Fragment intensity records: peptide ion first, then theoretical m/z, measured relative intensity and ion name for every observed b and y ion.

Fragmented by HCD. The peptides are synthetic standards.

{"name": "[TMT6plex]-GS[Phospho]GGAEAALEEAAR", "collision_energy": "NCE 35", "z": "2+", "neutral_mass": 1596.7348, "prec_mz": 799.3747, "peakList": {"175.119": [0.11, "y1"], "246.156": [0.02, "y2"], "287.192": [0.06, "b1"], "317.193": [0.09, "y3"], "415.722": [0.01, "y8^2"], "446.236": [0.07, "y4"], "454.190": [0.03, "b2"], "568.233": [0.01, "b4"], "575.278": [0.02, "y5"], "639.270": [0.01, "b5"], "688.362": [0.03, "y6"], "759.400": [1.00, "y7"], "768.313": [0.02, "b6"], "830.437": [0.07, "y8"], "839.350": [0.02, "b7"], "910.387": [0.03, "b8"], "959.479": [0.02, "y9"], "1030.516": [0.02, "y10"], "1087.538": [0.02, "y11"], "1144.559": [0.07, "y12"], "1152.514": [0.01, "b10"]}}

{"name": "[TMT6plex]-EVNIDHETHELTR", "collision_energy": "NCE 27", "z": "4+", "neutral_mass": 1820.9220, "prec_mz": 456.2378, "peakList": {"175.119": [0.17, "y1"], "259.650": [0.01, "y4^2"], "276.167": [0.17, "y2"], "328.180": [0.10, "y5^2"], "341.505": [0.41, "y8^3"], "359.213": [0.32, "b1"], "378.704": [0.21, "y6^2"], "379.848": [0.13, "y9^3"], "389.251": [0.43, "y3"], "417.542": [0.14, "y10^3"], "435.553": [0.25, "b9^3"], "443.225": [0.12, "y7^2"], "455.557": [0.06, "y11^3"], "458.281": [0.48, "b2"], "469.251": [0.18, "b6^2"], "478.567": [0.29, "b10^3"], "488.579": [0.02, "y12^3"], "511.754": [0.80, "y8^2"], "516.261": [0.02, "b11^3"], "518.293": [0.57, "y4"], "533.772": [0.25, "b7^2"], "549.944": [0.02, "b12^3"], "569.268": [0.95, "y9^2"], "572.324": [1.00, "b3"], "584.296": [0.20, "b8^2"], "625.810": [0.18, "y10^2"], "652.825": [0.12, "b9^2"], "655.352": [0.06, "y5"], "682.831": [0.06, "y11^2"], "685.408": [0.08, "b4"], "717.347": [0.03, "b10^2"], "732.365": [0.02, "y12^2"], "756.400": [0.13, "y6"], "800.435": [0.15, "b5"], "885.442": [0.06, "y7"]}}

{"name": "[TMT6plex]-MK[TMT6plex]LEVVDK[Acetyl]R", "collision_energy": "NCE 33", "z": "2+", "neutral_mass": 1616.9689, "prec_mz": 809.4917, "peakList": {"175.119": [0.10, "y1"], "345.224": [1.00, "y2"], "361.211": [0.03, "b1"], "460.251": [0.02, "y3"], "480.801": [0.02, "b4^2"], "530.335": [0.03, "b5^2"], "579.870": [0.02, "b6^2"], "629.390": [0.03, "y8^2"], "637.383": [0.06, "b7^2"], "658.388": [0.04, "y5"], "718.469": [0.04, "b2"], "722.436": [0.04, "b8^2"], "831.553": [0.03, "b3"], "900.515": [0.02, "y7"], "960.595": [0.06, "b4"], "1059.664": [0.03, "b5"], "1158.732": [0.03, "b6"], "1257.773": [0.02, "y8"], "1273.759": [0.27, "b7"], "1443.865": [0.03, "b8"]}}

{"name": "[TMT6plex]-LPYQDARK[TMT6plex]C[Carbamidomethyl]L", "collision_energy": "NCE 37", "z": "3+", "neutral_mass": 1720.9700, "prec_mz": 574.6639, "peakList": {"292.133": [0.02, "y2"], "343.254": [0.31, "b1"], "438.768": [1.00, "y5^2"], "440.307": [0.01, "b2"], "537.301": [0.18, "b7^2"], "603.370": [0.04, "b3"], "649.390": [0.04, "y3"], "690.369": [0.19, "y9^2"], "846.456": [0.14, "b5"]}}

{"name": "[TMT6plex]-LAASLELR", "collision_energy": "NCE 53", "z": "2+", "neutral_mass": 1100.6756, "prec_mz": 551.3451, "peakList": {"175.119": [1.00, "y1"], "288.203": [0.62, "y2"], "343.254": [0.45, "b1"], "414.291": [0.54, "b2"], "417.246": [0.04, "y3"], "485.328": [0.55, "b3"], "530.330": [0.02, "y4"], "572.361": [0.54, "b4"], "617.362": [0.02, "y5"], "685.445": [0.05, "b5"], "688.399": [0.01, "y6"], "759.436": [0.03, "y7"], "814.487": [0.01, "b6"]}}

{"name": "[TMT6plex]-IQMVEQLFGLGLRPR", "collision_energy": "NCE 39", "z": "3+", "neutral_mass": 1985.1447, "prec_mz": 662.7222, "peakList": {"175.119": [0.24, "y1"], "272.172": [0.53, "y2"], "299.693": [0.12, "y5^2"], "343.254": [0.35, "b1"], "356.235": [0.12, "y6^2"], "384.746": [0.24, "y7^2"], "458.280": [0.41, "y8^2"], "471.313": [0.65, "b2"], "514.822": [0.18, "y9^2"], "578.851": [0.35, "y10^2"], "598.378": [0.29, "y5"], "602.353": [1.00, "b3"], "643.372": [0.12, "y11^2"], "692.907": [0.06, "y12^2"], "701.422": [0.71, "b4"], "711.462": [0.06, "y6"], "758.427": [0.06, "y13^2"], "768.484": [0.35, "y7"], "822.456": [0.24, "y14^2"], "830.464": [0.59, "b5"], "857.997": [0.06, "b13^2"], "906.524": [0.06, "b14^2"], "915.552": [0.76, "y8"], "958.523": [0.47, "b6"], "1028.636": [0.06, "y9"], "1071.607": [0.12, "b7"]}}

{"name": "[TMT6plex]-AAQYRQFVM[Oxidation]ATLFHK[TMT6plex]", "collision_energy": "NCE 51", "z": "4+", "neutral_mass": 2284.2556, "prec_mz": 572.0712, "peakList": {"257.171": [0.35, "y2^2"], "301.207": [0.20, "b1"], "330.705": [0.03, "y3^2"], "372.244": [0.15, "b2"], "376.276": [1.00, "y1"], "410.237": [0.16, "b5^2"], "474.267": [0.18, "b6^2"], "500.303": [0.18, "b3"], "513.335": [0.30, "y2"], "547.801": [0.32, "b7^2"], "597.335": [0.21, "b8^2"], "660.403": [0.14, "y3"], "663.366": [0.08, "b4"], "670.853": [0.02, "b9^2"], "819.467": [0.02, "b5"], "1094.594": [0.02, "b7"]}}

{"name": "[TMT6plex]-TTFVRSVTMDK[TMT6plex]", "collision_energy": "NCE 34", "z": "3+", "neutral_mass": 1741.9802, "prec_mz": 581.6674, "peakList": {"331.218": [0.11, "b1"], "376.276": [1.00, "y1"], "417.755": [0.48, "b5^2"], "432.266": [0.07, "b2"], "461.271": [0.11, "b6^2"], "491.303": [0.44, "y2"], "510.806": [0.07, "b7^2"], "533.300": [0.04, "y7^2"], "561.329": [0.15, "b8^2"], "579.334": [0.44, "b3"], "622.343": [0.37, "y3"], "626.850": [0.07, "b9^2"], "656.368": [0.11, "y9^2"], "678.402": [0.22, "b4"], "684.363": [0.85, "b10^2"], "706.892": [0.19, "y10^2"], "723.391": [0.48, "y4"], "822.459": [0.11, "y5"], "909.491": [0.26, "y6"]}}

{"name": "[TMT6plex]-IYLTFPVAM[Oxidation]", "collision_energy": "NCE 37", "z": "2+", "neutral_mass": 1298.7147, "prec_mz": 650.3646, "peakList": {"166.053": [0.59, "y1"], "237.090": [0.71, "y2"], "336.159": [0.03, "y3"], "343.254": [0.25, "b1"], "433.212": [0.21, "y4"], "506.318": [0.39, "b2"], "580.280": [0.01, "y5"], "619.402": [0.47, "b3"], "720.449": [1.00, "b4"], "867.518": [0.93, "b5"], "964.570": [0.07, "b6"], "1063.639": [0.11, "b7"], "1134.676": [0.02, "b8"]}}

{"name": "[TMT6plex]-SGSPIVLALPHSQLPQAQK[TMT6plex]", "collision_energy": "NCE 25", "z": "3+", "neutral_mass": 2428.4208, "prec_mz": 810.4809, "peakList": {"317.202": [0.02, "b1"], "376.276": [0.08, "y1"], "400.745": [0.03, "y5^2"], "457.287": [0.01, "y6^2"], "461.256": [0.03, "b3"], "504.334": [0.04, "y2"], "564.832": [0.01, "y8^2"], "575.371": [0.03, "y3"], "633.362": [0.03, "y9^2"], "651.393": [0.14, "b11^2"], "671.393": [0.05, "b5"], "681.888": [0.80, "y10^2"], "694.909": [0.15, "b12^2"], "703.430": [0.04, "y4"], "738.430": [0.13, "y11^2"], "758.938": [0.32, "b13^2"], "770.461": [0.10, "b6"], "773.949": [0.03, "y12^2"], "800.483": [0.87, "y5"], "815.480": [1.00, "b14^2"], "830.491": [0.02, "y13^2"], "864.006": [0.01, "b15^2"], "880.025": [0.02, "y14^2"], "883.545": [0.05, "b7"], "913.567": [0.12, "y6"], "928.036": [0.04, "b16^2"], "954.582": [0.17, "b8"], "963.554": [0.03, "b17^2"], "985.093": [0.02, "y16^2"], "1027.583": [0.06, "b18^2"], "1041.625": [0.07, "y7"], "1067.666": [0.42, "b9"], "1128.657": [0.13, "y8"], "1362.769": [0.20, "y10"]}}